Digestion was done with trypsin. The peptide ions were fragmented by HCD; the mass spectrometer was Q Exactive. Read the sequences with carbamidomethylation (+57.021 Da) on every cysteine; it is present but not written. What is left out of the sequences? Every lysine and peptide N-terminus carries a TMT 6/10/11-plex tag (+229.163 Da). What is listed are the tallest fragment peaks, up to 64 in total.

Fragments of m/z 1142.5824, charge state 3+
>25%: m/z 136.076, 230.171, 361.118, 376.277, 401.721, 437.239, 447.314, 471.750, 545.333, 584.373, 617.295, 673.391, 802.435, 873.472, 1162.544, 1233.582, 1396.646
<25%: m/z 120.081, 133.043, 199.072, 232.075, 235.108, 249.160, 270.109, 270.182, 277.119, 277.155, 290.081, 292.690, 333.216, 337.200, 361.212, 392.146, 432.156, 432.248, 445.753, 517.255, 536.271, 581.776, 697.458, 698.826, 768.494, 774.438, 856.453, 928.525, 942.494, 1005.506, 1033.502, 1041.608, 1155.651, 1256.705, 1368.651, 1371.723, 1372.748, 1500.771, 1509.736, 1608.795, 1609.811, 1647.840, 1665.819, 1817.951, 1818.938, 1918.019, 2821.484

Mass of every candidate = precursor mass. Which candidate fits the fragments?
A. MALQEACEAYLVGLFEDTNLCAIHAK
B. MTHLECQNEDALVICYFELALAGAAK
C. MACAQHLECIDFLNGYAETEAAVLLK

Answer: A
How many b and y ions does each candidate match? 27 for A, 3 for B and 3 for C.

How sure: 0.99
Marked peaks:
120.081 → imm(F)
133.043 → imm(C(cam))
136.076 → imm(Y)
230.171 → whole tag
232.075 → AC internal
235.108 → AY internal
249.160 → YL-CO internal
270.182 → LVG internal
277.119 → FE internal
277.155 → YL internal
290.081 → CE internal
292.690 → y3++
333.216 → a1
361.118 → EAC internal
361.212 → b1
376.277 → y1
392.146 → FED internal
432.156 → ACEA internal
432.248 → b2
447.314 → y2
545.333 → b3
584.373 → y3
673.391 → b4
697.458 → y4
768.494 → y5
774.438 → a5
802.435 → b5
856.453 → b6-NH3
873.472 → b6
928.525 → y6
1005.506 → a7
1033.502 → b7
1041.608 → y7
1155.651 → y8
1162.544 → b8
1233.582 → b9
1256.705 → y9
1368.651 → a10
1371.723 → y10
1396.646 → b10
1500.771 → y11
1509.736 → b11
1608.795 → b12
1609.811 → b12 13C
1647.840 → y12
1665.819 → b13
1817.951 → y14